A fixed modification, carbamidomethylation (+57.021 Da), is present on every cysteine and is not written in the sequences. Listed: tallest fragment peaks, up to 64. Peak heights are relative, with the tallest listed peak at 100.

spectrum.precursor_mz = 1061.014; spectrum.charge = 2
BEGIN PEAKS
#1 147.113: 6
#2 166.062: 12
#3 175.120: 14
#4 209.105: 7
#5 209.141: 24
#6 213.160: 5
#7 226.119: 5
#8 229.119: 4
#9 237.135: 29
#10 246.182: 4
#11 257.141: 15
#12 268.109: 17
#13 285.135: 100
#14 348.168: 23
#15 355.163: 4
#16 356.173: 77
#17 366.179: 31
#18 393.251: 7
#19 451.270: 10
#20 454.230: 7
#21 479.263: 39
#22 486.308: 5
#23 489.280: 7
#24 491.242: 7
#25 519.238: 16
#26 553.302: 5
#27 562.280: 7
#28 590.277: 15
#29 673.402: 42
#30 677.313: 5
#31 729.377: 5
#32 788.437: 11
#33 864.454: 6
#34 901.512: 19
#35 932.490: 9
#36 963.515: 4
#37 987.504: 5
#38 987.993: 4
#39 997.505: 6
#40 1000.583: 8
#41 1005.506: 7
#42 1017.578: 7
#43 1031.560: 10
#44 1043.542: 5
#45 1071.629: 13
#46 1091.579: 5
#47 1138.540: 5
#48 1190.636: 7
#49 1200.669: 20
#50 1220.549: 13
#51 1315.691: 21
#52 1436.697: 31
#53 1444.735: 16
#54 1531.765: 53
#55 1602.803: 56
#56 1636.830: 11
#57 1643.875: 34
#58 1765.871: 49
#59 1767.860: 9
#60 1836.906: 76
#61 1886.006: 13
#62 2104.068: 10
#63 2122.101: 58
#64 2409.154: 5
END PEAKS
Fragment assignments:
175.120: y1 +R
489.280: y4 +NLS
673.402: y6 +AL
788.437: y7 +D
901.512: y8 +L
1000.583: y9 +V
1071.629: y10 +A
1200.669: y11 +E
1315.691: y12 +D
1444.735: y13 +E
1531.765: y14 +S
1602.803: y15 +A
1765.871: y16 +Y
1836.906: y17 +A
285.135: b2 +FH
356.173: b3 +A
519.238: b4 +Y
590.277: b5 +A
677.313: b6 +S
257.141: a2
491.242: a4
562.280: a5
209.105: HA internal
213.160: VL internal
229.119: LD internal
Leading candidate: FHAYASEDEAVLDALNLSR (99%)
Calculated mass: 2120.0174 Da
Matched intensity: 57%
Bonds covered: 14 of 18
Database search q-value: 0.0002
From protein: Valine dehydrogenase (vdh5, A0ABY3Z313)
Location: 59-77
Organism: Streptomyces rimosus
Measured neutral mass: 2120.013 Da

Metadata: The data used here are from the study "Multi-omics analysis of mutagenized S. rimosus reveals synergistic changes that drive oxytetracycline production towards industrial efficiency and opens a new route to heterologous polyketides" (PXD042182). The sample was obtained from Streptomyces rimosus subsp. rimosus. Sample details: material: cells. Proteins were proteolysed with trypsin. Recorded on Q Exactive HF. Fragment peaks have been charge-reduced to 1+ wherever their charge could be determined.